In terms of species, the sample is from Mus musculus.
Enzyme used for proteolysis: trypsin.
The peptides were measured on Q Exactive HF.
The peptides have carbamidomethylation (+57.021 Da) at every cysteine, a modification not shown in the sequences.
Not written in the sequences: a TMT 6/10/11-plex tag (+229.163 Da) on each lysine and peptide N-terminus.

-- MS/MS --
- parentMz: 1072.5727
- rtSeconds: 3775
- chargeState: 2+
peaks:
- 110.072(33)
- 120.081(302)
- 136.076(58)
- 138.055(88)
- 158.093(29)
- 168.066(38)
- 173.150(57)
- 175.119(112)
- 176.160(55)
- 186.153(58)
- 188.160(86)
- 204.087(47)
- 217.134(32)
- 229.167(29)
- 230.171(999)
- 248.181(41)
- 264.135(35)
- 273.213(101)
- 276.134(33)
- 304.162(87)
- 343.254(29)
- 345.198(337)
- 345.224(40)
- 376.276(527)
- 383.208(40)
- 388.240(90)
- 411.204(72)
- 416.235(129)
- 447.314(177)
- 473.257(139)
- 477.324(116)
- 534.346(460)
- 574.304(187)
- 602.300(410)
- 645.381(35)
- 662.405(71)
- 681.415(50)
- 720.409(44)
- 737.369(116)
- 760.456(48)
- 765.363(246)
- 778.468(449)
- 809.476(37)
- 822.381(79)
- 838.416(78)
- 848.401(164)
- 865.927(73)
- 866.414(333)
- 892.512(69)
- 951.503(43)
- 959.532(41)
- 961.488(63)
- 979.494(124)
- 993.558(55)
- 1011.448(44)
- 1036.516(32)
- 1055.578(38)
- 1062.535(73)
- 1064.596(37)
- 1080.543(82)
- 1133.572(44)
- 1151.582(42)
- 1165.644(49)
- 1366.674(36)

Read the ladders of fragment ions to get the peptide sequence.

Taking the precursor at m/z 1072.5727 with its charge of 2+, we get a neutral mass of 2143.131 Da.

y ladder as read from the C-terminus, with water plus a proton (19.018) as the base:
y1 376.276: +357.258 = K(+229.16)
y2 477.324: +101.048 = T
y3 534.346: +57.022 = G
y4 681.415: +147.069 = F
y5 778.468: +97.053 = P
y6 892.512: +114.044 = N
y7 993.558: +101.046 = T
y8 1064.596: +71.038 = A
y9 1165.644: +101.048 = T
Subtracting the last y ion from MH+: 978.49 = a stretch of undetermined residues

Reading the b ions from the N-terminus, with a proton (1.007) as the start:
b1 345.198: +344.191 = D with the terminal +229.16
b2 416.235: +71.037 = A
b3 473.257: +57.022 = G
b4 602.300: +129.043 = E
b5 765.363: +163.063 = Y
b6 866.414: +101.051 = T
b7 979.494: +113.080 = L/I
b8 1080.543: +101.049 = T
b9 1151.582: +71.039 = A
b11 1366.674: +215.092 = a gap that could be N + T, or Q + S

For the matched peptide, DAGEYTITATNPFGTK, the calculated mass is 2143.120 Da. Caveat: nothing in these steps tells L from I.

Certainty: confident, 99%
Matched peaks: 120.081 = F immonium; 136.076 = Y immonium; 230.171 = intact tag; 345.198 = b1; 376.276 = y1; 388.240 = a2; 416.235 = b2; 473.257 = b3; 477.324 = y2; 534.346 = y3; 574.304 = a4; 602.300 = b4; 681.415 = y4; 737.369 = a5; 760.456 = y5-H2O; 765.363 = b5; 778.468 = y5; 838.416 = a6; 848.401 = b6-H2O; 866.414 = b6; 892.512 = y6; 951.503 = a7; 961.488 = b7-H2O; 979.494 = b7; 993.558 = y7; 1062.535 = b8-H2O; 1064.596 = y8; 1080.543 = b8; 1133.572 = b9-H2O; 1151.582 = b9; 1165.644 = y9; 1366.674 = b11